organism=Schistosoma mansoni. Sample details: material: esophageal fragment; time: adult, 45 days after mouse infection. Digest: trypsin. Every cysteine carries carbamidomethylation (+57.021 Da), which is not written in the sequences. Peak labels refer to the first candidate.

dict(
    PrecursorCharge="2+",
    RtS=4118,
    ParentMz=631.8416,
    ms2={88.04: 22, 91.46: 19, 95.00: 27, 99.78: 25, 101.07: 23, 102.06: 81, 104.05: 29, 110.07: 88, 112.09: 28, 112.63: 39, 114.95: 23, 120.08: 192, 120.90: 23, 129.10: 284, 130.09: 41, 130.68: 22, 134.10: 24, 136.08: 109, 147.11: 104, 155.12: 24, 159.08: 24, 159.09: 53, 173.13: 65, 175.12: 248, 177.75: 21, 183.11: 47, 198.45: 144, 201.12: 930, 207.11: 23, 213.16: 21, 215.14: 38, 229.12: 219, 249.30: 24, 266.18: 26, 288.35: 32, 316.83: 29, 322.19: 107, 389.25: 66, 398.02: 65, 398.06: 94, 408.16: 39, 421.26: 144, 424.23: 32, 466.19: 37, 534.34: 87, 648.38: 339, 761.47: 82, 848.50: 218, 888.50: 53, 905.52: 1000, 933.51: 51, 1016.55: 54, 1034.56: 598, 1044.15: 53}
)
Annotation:
175.12 → y1 +R
322.19 → y2 +F
421.26 → y3 +V
534.34 → y4 +L
648.38 → y5 +N
761.47 → y6 +I
848.50 → y7 +S
905.52 → y8 +G
1034.56 → y9 +E
229.12 → b2 +DL
888.50 → y8-NH3
1016.55 → y9-H2O
88.04 → a1
201.12 → a2
213.16 → internal LV
102.06 → E immonium
112.09 → R-NH3 immonium
120.08 → F immonium
Top candidate: DLEGSINLVFR
Conf.: confident
Runners-up: none found
Error: +1.6 ppm
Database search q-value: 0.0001
Protein: CUE domain-containing protein (G4VPA5)
Organism: Schistosoma mansoni
Observed mass: 1261.669 Da